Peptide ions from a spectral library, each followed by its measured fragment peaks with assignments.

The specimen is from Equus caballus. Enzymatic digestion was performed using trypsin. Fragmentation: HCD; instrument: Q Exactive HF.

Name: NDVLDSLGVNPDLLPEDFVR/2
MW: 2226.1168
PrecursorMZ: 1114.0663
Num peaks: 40
120.08 241 F immonium
129.10 173
136.08 165
143.12 246
159.08 129
159.09 159
171.15 129
175.12 291 y1
199.14 169
215.10 106 int. DV
230.08 334 b2
256.20 246
257.16 155 y2-NH3
283.14 102
284.20 226
285.16 110
301.43 162
328.19 134 int. DVL
329.15 805 b3
397.21 145
421.26 320 y3
441.14 125
442.23 144 b4
557.26 135 b5
644.29 107 b6
704.36 103
762.38 999 y6
814.39 117 b8
875.47 268 y7
876.45 130
950.48 101
988.54 364 y8
1200.63 741 y10
1297.64 108 y11-NH3
1314.67 639 y11
1316.67 122
1413.72 166
1470.76 559 y13
1500.79 118
1583.83 141 y14
Confidence: firm, 99%

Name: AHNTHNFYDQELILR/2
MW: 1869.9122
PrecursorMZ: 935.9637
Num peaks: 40
110.07 201 H immonium
129.10 144
175.12 383 y1
192.08 179
209.10 999 b2
213.16 184
252.11 168 int. HN
288.20 151 y2
305.14 151 b3-H2O
312.23 119
323.15 437 b3
353.16 130 int. HNT
406.18 127 b4-H2O
424.19 284 b4
514.37 236 y4
533.26 165 a5
561.25 146 b5
675.30 222 b6
679.28 119 b11++
724.37 245 y11++
771.47 599 y6
822.36 126 b7
823.40 186 y13-NH3++
831.91 227 y13++
872.43 152
886.50 240 y7
900.45 198 y14++
905.93 134
918.46 283
918.94 150
919.46 321
926.96 167 precursor-H2O++
927.45 485 precursor-NH3++
1049.56 400 y8
1196.63 472 y9
1290.61 155
1310.67 703 y10
1447.73 425 y11
1548.78 262 y12
1662.81 163 y13
Confidence: firm, 99%

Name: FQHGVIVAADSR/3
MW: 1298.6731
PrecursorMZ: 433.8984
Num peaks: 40
110.07 232 H immonium
115.09 92
120.08 319 F immonium
129.10 436
130.09 91
136.08 203
141.10 79
143.12 187
147.11 138
158.09 102 y1-NH3
167.09 83
175.12 444 y1
185.06 88
202.08 96
204.13 94
212.07 101
213.05 85
230.08 721
232.11 96
232.14 89
235.12 106
245.12 77 y2-NH3
247.11 93
262.15 891 y2
271.15 83
288.20 76
294.16 107 int. HGV
327.69 93
329.19 131
377.18 130 y3
408.70 193
448.21 223 y4
470.21 104 b4
519.25 479 y5
522.32 582
523.32 999
541.28 103 a5
569.28 294 b5
618.32 166 y6
682.37 185 b6
Confidence: firm, 99%

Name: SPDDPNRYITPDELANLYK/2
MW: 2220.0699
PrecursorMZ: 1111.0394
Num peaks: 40
129.10 262 y1-H2O
130.09 97 y1-NH3
136.08 104 Y immonium
138.06 305
147.11 181 y1
168.07 165
175.12 108
204.09 436
270.11 125
299.17 97 int. LAN
310.18 442 y2
342.13 152 int. PDE
415.14 122 b4
423.26 166 y3
455.21 92 int. PDEL
537.30 184 y4
608.35 117 y5
640.30 112 int. PDELAN
650.35 111
745.40 98 int. PNRYIT
750.83 236 b13++
807.38 109 b14++
807.87 98
842.90 130 b15++
850.47 150 y7
903.97 999 y15++
956.44 120
957.47 122
961.49 230 y16++
1058.49 263 b9
1062.55 204 y9
1102.04 129 precursor-H2O++
1102.54 202 precursor-NH3++
1141.53 101 b10-H2O
1159.54 462 b10
1163.60 130 y10
1303.68 153
1371.61 163 b12
1500.66 144 b13
1684.78 110 b15
Confidence: firm, 99%

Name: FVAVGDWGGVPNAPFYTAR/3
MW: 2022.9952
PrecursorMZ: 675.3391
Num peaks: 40
120.08 311 F immonium
129.10 91
130.07 91
136.08 92 Y immonium
143.12 84
157.13 79
159.09 107 W immonium
167.08 63
175.12 122 y1
184.11 87 int. PN-CO
212.10 542 int. PN
217.13 89 int. PF-CO
219.15 284 a2
238.12 59
245.13 72 int. PF
247.14 226 b2
258.11 70
283.14 297 int. PNA
318.18 180 b3
343.16 53 int. AVGD
347.20 79 y3
349.15 76
377.70 147 y6++
510.26 226 y4
518.76 129 y9++
572.25 67
590.30 57
626.30 84
643.27 58
657.33 250 y5
742.35 61
754.39 999 y6
775.39 116
790.35 63
825.42 283 y7
889.42 111 b9
939.47 234 y8
981.56 74
1019.49 75 y9-NH3
1036.52 846 y9
Confidence: firm, 99%